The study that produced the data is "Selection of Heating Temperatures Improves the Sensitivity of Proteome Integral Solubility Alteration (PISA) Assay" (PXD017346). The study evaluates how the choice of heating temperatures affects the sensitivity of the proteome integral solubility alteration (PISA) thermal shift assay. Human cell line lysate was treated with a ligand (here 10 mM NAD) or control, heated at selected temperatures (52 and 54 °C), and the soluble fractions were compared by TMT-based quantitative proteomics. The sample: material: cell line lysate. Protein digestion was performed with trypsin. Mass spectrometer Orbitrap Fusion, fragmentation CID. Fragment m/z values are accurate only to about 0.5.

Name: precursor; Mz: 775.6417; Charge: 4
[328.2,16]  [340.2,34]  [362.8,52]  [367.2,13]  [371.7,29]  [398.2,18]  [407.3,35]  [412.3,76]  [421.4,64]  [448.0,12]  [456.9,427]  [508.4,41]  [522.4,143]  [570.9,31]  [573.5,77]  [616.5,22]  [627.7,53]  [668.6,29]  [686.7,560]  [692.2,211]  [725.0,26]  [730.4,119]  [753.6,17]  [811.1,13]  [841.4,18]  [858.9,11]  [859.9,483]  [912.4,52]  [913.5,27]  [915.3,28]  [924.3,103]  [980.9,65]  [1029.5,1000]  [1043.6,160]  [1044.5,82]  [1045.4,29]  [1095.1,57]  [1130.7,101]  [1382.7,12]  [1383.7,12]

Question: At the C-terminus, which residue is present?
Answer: Lysine (K)

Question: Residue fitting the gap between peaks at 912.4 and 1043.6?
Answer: It works out to 131.2, which fits methionine (M) (residue mass 131.0).

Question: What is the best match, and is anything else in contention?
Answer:
1. (+229.16)-HC(+57.02)QSVAMPIEPGDIGYVDTTHWK(+229.16) [firm]

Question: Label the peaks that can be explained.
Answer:
y9²⁺: 668.6
y10²⁺: 725.0
y13²⁺: 859.9
y13³⁺: 573.5
y14²⁺: 924.3
y14³⁺: 616.5
y15²⁺: 980.9
y16³⁺: 686.7
y17³⁺: 730.4
b1: 367.2
b4²⁺: 371.7
b5: 841.4
b5²⁺: 421.4
b6: 912.4
b6²⁺: 456.9
b7: 1043.6
b7²⁺: 522.4
b8²⁺: 570.9
b10: 1382.7
b10²⁺: 692.2
b6 M+1: 913.5
b7 M+1: 1044.5
b10 M+1: 1383.7

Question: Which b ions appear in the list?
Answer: b1, b4, b5, b6, b7, b8 and b10.